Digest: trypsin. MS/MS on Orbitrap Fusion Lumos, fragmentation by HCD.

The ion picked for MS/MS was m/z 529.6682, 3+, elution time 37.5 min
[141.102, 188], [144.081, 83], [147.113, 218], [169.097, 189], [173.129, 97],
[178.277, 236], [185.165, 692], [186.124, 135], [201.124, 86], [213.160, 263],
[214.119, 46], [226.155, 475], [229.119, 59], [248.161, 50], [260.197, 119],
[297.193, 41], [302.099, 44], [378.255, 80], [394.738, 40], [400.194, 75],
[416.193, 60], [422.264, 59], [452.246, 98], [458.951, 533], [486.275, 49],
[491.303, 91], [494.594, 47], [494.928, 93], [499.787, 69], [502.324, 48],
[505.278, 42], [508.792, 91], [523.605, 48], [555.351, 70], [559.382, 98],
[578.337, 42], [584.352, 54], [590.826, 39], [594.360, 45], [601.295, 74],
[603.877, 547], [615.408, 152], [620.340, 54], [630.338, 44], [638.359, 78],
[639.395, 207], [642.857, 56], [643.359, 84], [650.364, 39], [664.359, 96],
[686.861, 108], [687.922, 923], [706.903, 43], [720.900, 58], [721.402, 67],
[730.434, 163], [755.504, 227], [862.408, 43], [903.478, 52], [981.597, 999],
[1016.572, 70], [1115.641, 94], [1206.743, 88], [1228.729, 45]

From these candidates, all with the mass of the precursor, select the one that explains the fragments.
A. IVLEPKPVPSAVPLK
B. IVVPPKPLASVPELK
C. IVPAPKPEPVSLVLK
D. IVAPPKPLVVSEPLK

Candidate C.

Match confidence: firm, 99%
Ions assigned:
m/z 147.113: y1
m/z 260.197: y2
m/z 559.382: y5
m/z 755.504: y7
m/z 378.255: y7^2+
m/z 981.597: y9
m/z 491.303: y9^2+
m/z 555.351: y10^2+
m/z 1206.743: y11
m/z 603.877: y11^2+
m/z 639.395: y12^2+
m/z 687.922: y13^2+
m/z 458.951: y13^3+
m/z 213.160: b2
m/z 1115.641: b11
m/z 1228.729: b12
m/z 185.165: a2
m/z 141.102: internal PA-CO
m/z 169.097: internal PA
m/z 173.129: internal SL-CO
m/z 201.124: internal SL
m/z 226.155: internal PK
m/z 297.193: internal APK
m/z 620.340: internal PAPKPE